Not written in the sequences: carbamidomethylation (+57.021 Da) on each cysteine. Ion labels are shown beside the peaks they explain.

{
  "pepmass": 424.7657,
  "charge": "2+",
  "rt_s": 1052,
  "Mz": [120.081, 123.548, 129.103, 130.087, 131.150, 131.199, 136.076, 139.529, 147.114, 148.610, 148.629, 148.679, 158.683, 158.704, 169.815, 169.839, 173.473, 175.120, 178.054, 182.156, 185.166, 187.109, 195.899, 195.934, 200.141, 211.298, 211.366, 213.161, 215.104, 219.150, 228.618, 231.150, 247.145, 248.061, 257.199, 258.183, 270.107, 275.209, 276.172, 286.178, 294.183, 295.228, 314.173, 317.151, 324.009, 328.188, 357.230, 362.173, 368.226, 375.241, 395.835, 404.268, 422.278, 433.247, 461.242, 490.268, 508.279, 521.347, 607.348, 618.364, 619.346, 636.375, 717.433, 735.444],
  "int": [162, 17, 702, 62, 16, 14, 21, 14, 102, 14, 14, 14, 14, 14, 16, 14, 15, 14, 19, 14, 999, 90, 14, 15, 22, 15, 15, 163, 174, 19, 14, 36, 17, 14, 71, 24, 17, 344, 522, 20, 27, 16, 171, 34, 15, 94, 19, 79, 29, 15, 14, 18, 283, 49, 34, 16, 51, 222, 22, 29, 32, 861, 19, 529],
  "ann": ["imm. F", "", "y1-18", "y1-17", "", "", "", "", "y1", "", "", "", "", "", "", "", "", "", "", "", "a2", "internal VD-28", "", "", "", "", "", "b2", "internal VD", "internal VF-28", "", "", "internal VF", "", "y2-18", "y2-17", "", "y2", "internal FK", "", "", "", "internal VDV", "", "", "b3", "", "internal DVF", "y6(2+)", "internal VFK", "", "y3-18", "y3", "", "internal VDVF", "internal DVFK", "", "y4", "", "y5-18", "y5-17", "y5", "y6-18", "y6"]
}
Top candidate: IVDVFKK
Match probability: 99%
Precursor mass error: +0.1 ppm; Intensity explained: 90%; Backbone bonds with an ion: 6 of 6; Species: Kuenenia stuttgartiensis

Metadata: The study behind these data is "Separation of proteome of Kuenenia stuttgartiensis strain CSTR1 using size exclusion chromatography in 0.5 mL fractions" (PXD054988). The sample was obtained from Candidatus Kuenenia stuttgartensis. Conditions of this sample: run type: fraction series; strain: CSTR1; material: cell extract; extract: size exclusion fraction F18 (0.5 mL); fraction: F18. The enzyme used for digestion was trypsin. The peptide ions were fragmented by HCD; the mass spectrometer was Orbitrap Fusion.